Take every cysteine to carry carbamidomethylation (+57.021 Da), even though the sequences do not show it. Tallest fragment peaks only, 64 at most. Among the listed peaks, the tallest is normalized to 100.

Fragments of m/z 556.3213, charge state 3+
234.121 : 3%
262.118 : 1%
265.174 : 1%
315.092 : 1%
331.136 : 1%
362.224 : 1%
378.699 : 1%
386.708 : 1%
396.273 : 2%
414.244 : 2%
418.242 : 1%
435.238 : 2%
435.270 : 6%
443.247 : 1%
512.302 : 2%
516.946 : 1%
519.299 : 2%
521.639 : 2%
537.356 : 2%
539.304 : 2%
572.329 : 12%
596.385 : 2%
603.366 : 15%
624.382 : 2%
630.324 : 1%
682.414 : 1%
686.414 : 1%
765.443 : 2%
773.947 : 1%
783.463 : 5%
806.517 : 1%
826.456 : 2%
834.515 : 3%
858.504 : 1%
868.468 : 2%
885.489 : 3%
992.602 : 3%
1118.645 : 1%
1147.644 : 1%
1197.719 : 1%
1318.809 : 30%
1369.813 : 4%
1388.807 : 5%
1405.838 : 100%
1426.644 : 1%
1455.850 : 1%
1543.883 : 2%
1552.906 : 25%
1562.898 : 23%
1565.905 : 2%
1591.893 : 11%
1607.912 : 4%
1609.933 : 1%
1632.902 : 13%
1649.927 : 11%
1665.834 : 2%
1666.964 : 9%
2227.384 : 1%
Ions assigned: 234.121 (a2) | 262.118 (b2) | 331.136 (b3-H2O) | 386.708 (b7^2) | 414.244 (int(SLGR)) | 418.242 (y3-NH3) | 435.270 (y3) | 443.247 (b8^2) | 572.329 (y4) | 603.366 (y10^2) | 765.443 (y6-NH3) | 868.468 (b8-NH3) | 885.489 (b8) | 992.602 (y8) | 1318.809 (y11) | 1388.807 (y12-NH3) | 1405.838 (y12) | 1552.906 (y13)
Potential peptides: {"NFSLGRPLPLHFLR": 0.99}
Modified residues: none | Chemical formula: C79H123N23O17 | Precursor mass error: -2.8 ppm | Intensity explained: 62% | Cleavages seen: 9 of 13 | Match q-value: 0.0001 | From protein: G2/mitotic-specific cyclin-B1 (Ccnb1, P24860) | Location: 291-304 | Organism: Mus musculus | Precursor neutral mass: 1665.942 Da | Residues whose order the peaks leave open: G5-R6, P9-L10, F12-R14

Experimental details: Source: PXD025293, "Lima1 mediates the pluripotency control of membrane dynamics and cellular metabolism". Species of origin: Mus musculus. Experimental condition: treatment: proximity-dependent biotinylation of Lima1 interactors; extract: anti-biotin antibody enrichment of biotinylated peptides. The proteins had been digested by trypsin. Instrument | timsTOF Pro. Note that fragments of known charge are reported as if singly charged.